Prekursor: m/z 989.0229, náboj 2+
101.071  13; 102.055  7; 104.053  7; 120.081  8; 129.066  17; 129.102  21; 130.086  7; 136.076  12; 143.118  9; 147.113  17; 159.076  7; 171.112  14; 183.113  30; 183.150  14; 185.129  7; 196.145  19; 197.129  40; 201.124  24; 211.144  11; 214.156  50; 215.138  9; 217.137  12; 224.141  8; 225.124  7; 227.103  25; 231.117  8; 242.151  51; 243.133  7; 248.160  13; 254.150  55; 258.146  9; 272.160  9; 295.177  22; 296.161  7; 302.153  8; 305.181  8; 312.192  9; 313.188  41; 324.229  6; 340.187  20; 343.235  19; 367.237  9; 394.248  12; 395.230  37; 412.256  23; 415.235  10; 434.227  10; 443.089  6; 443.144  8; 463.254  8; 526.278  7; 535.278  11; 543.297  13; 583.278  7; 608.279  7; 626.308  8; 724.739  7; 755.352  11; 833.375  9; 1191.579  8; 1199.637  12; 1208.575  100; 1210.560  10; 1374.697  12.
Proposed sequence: QIAVMIIPEINEYSATGK (98%)
Calculated monoisotopic mass: 1976.0289 Da
Intensity explained: 63%
Bonds covered: 10 of 17
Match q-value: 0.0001
Neutral mass: 1976.031 Da
Order not fixed by the main ion series: Q1-I2, P8-N11, S14-A15, T16-G17
Fragment annotation:
147.113  y1
305.181  y3
463.254  y5
626.308  y6
755.352  y7
1208.575  y11
242.151  b2
313.188  b3
412.256  b4
543.297  b5
129.102  y1-H2O
130.086  y1-NH3
224.141  b2-H2O
225.124  b2-NH3
295.177  b3-H2O
296.161  b3-NH3
394.248  b4-H2O
395.230  b4-NH3
526.278  b5-NH3
101.071  a1
214.156  a2
143.118  int(AV-CO)
159.076  int(SA)
171.112  int(AV)
183.150  int(IP-CO)
185.129  int(IA)
211.144  int(IP)
215.138  int(EI-CO)
227.103  int(PE)
231.117  int(VM)
243.133  int(EI)
302.153  int(AVM)
324.229  int(IIP)
340.187  int(IPE)
415.235  int(IAVM)
102.055  imm. E
104.053  imm. M
136.076  imm. Y

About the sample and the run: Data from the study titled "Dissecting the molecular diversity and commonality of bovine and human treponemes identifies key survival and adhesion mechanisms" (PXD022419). The sample: material: cell pellet. Cleaved with trypsin. The instrument was Q Exactive.